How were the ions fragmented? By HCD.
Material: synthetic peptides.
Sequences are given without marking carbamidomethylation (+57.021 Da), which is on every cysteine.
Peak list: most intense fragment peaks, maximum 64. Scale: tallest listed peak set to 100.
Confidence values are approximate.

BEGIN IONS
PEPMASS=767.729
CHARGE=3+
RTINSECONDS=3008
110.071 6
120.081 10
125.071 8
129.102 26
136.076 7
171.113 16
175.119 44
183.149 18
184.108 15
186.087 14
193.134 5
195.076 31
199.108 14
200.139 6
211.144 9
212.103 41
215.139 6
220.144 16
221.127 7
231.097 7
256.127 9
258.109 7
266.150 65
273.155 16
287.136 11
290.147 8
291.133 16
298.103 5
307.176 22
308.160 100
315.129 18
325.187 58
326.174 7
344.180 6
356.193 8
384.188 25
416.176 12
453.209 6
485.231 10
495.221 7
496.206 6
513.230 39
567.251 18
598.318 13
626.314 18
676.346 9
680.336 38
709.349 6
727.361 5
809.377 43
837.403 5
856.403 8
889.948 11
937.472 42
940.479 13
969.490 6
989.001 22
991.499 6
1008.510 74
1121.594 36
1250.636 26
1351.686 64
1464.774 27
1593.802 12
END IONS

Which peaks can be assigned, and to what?
y1 +R = 175.119; y2 +D = 290.147; y3 +Y = 453.209; y4 +N = 567.251; y5 +L = 680.336; y6 +E = 809.377; y7 +K = 937.472; y8 +A = 1008.510; y9 +I = 1121.594; y10 +E = 1250.636; y11 +T = 1351.686; y11++ = 676.346; y12 +I = 1464.774; y13 +E = 1593.802; y15++ +GQ = 889.948; y16++ +T = 940.479; y17++ +P = 989.001; b2 +NP = 212.103; b3 +L = 325.187; b8 = 837.403; b2-NH3 = 195.076; b3-H2O = 307.176; b3-NH3 = 308.160; a2 = 184.108; internal PT-CO = 171.113; internal PL-CO = 183.149; internal GQ = 186.087; internal PT = 199.108; internal AK = 200.139; internal PL = 211.144; internal IT = 215.139; internal TE = 231.097; internal PTG = 256.127; internal QE = 258.109; internal TGQ = 287.136; internal GQE = 315.129; internal EIT = 344.180; internal PTGQ = 384.188; internal TGQE = 416.176; internal PTGQE = 513.230; internal PTGQEI = 626.314; imm Y = 136.076

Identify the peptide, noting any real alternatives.
#1 NPLPTGQEITEIAKELNYDR [confident]